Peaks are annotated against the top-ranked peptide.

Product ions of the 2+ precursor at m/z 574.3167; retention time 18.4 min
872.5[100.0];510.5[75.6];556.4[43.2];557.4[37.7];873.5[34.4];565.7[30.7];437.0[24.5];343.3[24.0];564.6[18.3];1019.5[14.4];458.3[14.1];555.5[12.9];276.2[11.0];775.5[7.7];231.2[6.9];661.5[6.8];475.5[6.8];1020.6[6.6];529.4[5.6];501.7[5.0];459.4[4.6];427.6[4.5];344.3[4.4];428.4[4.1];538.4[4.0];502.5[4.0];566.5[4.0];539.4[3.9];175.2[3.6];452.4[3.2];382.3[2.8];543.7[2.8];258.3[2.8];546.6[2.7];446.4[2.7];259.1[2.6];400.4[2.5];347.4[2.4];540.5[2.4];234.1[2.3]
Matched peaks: 175.2 = y1+ +R, 475.5 = y4+ +SNV, 661.5 = y6+ +SV, 775.5 = y7+ +N, 872.5 = y8+ +P, 437.0 = y8++, 1019.5 = y9+ +F, 510.5 = y9++, 276.2 = b2+ +KF, 458.3 = y4-NH3+, 258.3 = b2-H2O+, 556.4 = b5-H2O+, 565.7 = precursor-H2O++, 873.5 = y8+ isotope, 1020.6 = y9+ isotope
Possible identities:
1. KFPNSVSNVR - 99%
Modifications: none
Error: +3.7 ppm
Explained intensity: 69%
Cleavages seen: 6 of 9

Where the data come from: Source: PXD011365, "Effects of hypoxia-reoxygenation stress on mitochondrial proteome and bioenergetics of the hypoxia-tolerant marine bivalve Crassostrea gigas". The sample analysed here came from Magallana gigas. Experimental condition: material: gill mitochondria. For digestion, trypsin was used. Which fragmentation method? CID. Fragments were measured at unit resolution, so match them within 0.5 m/z.